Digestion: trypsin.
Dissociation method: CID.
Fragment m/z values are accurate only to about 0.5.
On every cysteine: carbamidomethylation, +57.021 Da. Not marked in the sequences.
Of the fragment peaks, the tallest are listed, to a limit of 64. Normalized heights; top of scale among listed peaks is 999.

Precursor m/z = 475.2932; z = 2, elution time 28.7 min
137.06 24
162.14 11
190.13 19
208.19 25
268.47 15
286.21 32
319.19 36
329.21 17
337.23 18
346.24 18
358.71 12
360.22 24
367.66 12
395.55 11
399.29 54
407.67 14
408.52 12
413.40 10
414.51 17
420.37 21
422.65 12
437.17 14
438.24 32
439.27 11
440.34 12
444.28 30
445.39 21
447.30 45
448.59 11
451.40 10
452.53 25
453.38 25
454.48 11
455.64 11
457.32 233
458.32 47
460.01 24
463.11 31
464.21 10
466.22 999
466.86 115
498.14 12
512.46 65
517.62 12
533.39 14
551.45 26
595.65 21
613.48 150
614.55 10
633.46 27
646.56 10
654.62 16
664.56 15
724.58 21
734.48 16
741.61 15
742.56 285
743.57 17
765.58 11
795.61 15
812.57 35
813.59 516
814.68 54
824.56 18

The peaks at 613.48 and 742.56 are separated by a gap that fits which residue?
Observed difference: 129.08. Matching residue: glutamate (E). Residue mass: 129.04.

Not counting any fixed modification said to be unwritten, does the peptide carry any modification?
Yes, this peptide carries a heavy SILAC label on K1 and a heavy SILAC label on R8.

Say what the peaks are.
208.19 b2; 286.21 y2; 319.19 b3-H2O; 399.29 y3; 420.37 b4-H2O; 438.24 b4; 439.27 b4 M+1; 466.22 parent-H2O(2+); 512.46 y4; 551.45 b5; 613.48 y5; 614.55 y5 M+1; 724.58 y6-H2O; 742.56 y6; 743.57 y6 M+1; 813.59 y7; 814.68 y7 M+1

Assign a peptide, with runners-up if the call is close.
K(+8.01)AETLLTR(+10.01) 99%